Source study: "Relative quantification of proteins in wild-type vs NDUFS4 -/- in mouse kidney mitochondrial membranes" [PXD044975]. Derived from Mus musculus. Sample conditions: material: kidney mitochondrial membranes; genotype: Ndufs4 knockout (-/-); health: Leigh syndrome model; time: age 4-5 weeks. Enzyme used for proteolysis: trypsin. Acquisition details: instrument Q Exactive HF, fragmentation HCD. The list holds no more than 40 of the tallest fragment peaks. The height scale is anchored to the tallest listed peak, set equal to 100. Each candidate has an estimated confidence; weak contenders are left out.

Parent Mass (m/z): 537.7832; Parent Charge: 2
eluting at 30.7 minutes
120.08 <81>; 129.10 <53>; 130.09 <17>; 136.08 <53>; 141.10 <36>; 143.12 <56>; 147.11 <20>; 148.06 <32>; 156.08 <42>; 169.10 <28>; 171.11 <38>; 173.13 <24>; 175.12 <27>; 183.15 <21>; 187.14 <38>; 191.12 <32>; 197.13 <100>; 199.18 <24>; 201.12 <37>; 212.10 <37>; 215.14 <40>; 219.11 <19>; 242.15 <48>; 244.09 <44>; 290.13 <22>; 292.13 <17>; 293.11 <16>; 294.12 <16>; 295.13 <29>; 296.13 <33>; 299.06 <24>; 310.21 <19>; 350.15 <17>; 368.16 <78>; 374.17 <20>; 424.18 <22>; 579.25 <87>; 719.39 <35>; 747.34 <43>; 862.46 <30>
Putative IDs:
* ITLPAPNPDH, 0.99
Mods: none
Explained intensity: 36%
Bond coverage: 5 of 9
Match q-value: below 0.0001
Protein: Electrogenic aspartate/glutamate antiporter SLC25A13, mitochondrial (Slc25a13, Q9QXX4)
Location: 628-637
Organism: Mus musculus
Residues whose order the peaks leave open: I1-T2, P4-A5, P6-N7, P8-D9
Identified fragments: 156.08 = y1+, 187.14 = a2+, 197.13 = b2-H2O+, 215.14 = b2+, 290.13 = y5++, 310.21 = b3-H2O+, 350.15 = y3-H2O+, 368.16 = y3+, 374.17 = y7++, 424.18 = PNPD internal, 579.25 = y5+, 747.34 = y7+